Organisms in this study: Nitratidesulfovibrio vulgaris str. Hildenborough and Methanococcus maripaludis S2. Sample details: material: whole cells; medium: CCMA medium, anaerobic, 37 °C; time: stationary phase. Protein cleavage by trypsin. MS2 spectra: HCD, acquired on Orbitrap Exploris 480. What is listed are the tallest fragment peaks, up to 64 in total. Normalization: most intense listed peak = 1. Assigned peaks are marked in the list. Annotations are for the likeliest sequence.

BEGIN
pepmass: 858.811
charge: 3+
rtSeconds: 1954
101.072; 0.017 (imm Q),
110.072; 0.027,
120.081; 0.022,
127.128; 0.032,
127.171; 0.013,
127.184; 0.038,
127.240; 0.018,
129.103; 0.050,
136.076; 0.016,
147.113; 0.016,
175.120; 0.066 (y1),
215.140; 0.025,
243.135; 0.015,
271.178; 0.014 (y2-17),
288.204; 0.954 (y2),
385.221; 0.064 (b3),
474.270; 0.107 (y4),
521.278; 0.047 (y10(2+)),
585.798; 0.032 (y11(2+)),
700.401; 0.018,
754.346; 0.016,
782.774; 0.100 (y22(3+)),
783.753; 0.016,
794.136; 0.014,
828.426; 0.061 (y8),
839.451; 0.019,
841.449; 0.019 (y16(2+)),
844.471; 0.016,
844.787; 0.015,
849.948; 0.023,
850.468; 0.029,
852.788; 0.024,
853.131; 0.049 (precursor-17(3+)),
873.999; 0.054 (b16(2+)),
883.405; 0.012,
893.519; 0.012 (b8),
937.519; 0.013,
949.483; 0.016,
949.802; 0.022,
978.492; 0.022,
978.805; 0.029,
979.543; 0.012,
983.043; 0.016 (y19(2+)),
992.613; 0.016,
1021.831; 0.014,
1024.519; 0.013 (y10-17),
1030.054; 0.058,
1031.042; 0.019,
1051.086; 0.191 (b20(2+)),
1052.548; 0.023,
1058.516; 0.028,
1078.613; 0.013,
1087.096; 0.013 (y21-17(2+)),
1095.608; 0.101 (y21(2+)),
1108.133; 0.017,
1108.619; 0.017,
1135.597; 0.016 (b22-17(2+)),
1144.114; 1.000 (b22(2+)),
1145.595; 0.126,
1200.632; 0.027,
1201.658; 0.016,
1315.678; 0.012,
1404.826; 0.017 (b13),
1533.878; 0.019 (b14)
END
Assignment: LDRPQGLLVIAVEEGRPAADADIR, highly likely, 90%
Monoisotopic mass: 2573.3925 Da | Intensity explained: 75% | Bonds covered: 10 of 23 | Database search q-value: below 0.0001 | Protein match: Probable periplasmic serine endoprotease DegP-like (DVU_1468, Q72C16) | Location: 405-428 | Order not fixed by the main ion series: L1-D2, P4-Q5, G6-L8, V9-E13, G15-R16, P17-D20, A21-D22